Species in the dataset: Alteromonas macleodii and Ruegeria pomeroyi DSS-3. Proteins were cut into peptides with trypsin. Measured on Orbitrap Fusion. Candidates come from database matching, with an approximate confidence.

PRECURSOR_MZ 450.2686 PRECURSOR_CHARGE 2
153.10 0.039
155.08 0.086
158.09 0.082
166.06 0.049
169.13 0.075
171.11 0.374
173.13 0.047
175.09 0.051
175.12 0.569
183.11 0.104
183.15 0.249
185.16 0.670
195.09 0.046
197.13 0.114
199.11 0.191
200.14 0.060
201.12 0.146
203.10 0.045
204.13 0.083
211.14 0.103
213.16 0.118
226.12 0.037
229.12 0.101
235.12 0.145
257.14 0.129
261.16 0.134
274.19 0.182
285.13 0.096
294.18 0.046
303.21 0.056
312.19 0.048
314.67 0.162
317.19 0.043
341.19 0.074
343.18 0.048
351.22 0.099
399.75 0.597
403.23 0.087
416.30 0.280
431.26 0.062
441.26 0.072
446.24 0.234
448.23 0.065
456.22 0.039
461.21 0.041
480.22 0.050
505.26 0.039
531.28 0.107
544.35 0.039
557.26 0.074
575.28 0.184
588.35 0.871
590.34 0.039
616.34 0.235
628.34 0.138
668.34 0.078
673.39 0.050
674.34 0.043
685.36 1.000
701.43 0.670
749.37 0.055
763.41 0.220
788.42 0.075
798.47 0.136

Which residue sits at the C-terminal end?
Arginine, symbol R.

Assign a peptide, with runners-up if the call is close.
TPLGDLKR
Confidence: firm

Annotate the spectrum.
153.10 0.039 [?]
155.08 0.086 [?]
158.09 0.082 [y1-NH3]
166.06 0.049 [?]
169.13 0.075 [?]
171.11 0.374 [a2]
173.13 0.047 [?]
175.09 0.051 [?]
175.12 0.569 [y1]
183.11 0.104 [?]
183.15 0.249 [?]
185.16 0.670 [?]
195.09 0.046 [?]
197.13 0.114 [?]
199.11 0.191 [b2]
200.14 0.060 [?]
201.12 0.146 [?]
203.10 0.045 [?]
204.13 0.083 [?]
211.14 0.103 [?]
213.16 0.118 [?]
226.12 0.037 [?]
229.12 0.101 [?]
235.12 0.145 [?]
257.14 0.129 [?]
261.16 0.134 [?]
274.19 0.182 [?]
285.13 0.096 [?]
294.18 0.046 [b3-H2O]
303.21 0.056 [y2]
312.19 0.048 [b3]
314.67 0.162 [?]
317.19 0.043 [?]
341.19 0.074 [?]
343.18 0.048 [?]
351.22 0.099 [y6++]
399.75 0.597 [y7++]
403.23 0.087 [?]
416.30 0.280 [y3]
431.26 0.062 [?]
441.26 0.072 [p-H2O++]
446.24 0.234 [?]
448.23 0.065 [?]
456.22 0.039 [?]
461.21 0.041 [?]
480.22 0.050 [?]
505.26 0.039 [?]
531.28 0.107 [?]
544.35 0.039 [?]
557.26 0.074 [?]
575.28 0.184 [?]
588.35 0.871 [y5]
590.34 0.039 [?]
616.34 0.235 [?]
628.34 0.138 [?]
668.34 0.078 [?]
673.39 0.050 [?]
674.34 0.043 [?]
685.36 1.000 [?]
701.43 0.670 [y6]
749.37 0.055 [?]
763.41 0.220 [?]
788.42 0.075 [?]
798.47 0.136 [?]

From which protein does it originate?
ATPase AAA-type core domain-containing protein (SPO3323, Q5LN89, Ruegeria pomeroyi), residues 120 to 127.

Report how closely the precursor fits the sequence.
Theory gives m/z 450.2691; the error is then -1.1 ppm.

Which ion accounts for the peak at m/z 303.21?
m/z: 303.21 | Ion: y2 | Description: the last 2 residues (KR), charge 1+